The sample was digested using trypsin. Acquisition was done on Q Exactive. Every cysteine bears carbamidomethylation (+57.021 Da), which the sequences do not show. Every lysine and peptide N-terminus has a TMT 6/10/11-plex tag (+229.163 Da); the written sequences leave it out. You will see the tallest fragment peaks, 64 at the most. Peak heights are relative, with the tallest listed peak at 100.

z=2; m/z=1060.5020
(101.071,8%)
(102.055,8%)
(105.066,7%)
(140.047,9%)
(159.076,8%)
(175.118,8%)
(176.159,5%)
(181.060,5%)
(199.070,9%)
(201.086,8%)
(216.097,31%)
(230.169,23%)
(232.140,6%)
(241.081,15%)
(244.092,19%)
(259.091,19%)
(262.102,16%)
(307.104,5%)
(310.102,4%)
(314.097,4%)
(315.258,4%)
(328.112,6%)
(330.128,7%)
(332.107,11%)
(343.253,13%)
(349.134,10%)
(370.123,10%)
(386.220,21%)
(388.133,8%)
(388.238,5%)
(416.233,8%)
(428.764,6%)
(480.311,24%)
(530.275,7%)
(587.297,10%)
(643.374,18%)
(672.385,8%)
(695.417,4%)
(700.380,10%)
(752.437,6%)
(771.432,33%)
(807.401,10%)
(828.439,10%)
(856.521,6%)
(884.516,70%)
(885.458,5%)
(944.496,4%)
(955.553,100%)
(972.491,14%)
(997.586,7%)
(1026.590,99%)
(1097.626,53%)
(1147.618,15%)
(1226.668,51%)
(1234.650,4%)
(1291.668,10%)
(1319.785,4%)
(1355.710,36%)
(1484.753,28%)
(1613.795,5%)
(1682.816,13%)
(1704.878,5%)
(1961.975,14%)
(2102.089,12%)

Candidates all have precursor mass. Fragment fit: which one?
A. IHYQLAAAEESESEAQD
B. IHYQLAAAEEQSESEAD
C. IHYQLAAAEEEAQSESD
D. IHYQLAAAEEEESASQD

D - IHYQLAAAEEEESASQD.

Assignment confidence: 99%
Assigned peaks: 262.102: y2 | 349.134: y3 | 343.253: b1 | 480.311: b2 | 643.374: b3 | 771.432: b4 | 884.516: b5 | 955.553: b6 | 1026.590: b7 | 1097.626: b8 | 1226.668: b9 | 1355.710: b10 | 1484.753: b11 | 1613.795: b12 | 807.401: b12^2 | 244.092: y2-H2O | 332.107: y3-NH3 | 1682.816: b13-H2O | 315.258: a1 | 856.521: a5 | 159.076: internal SA | 201.086: internal AE | 216.097: internal SQ | 241.081: internal EE-H2O | 259.091: internal EE | 330.128: internal AEE | 370.123: internal EEE-H2O | 388.133: internal EEE | 101.071: Q immonium | 102.055: E immonium | 230.169: tag ion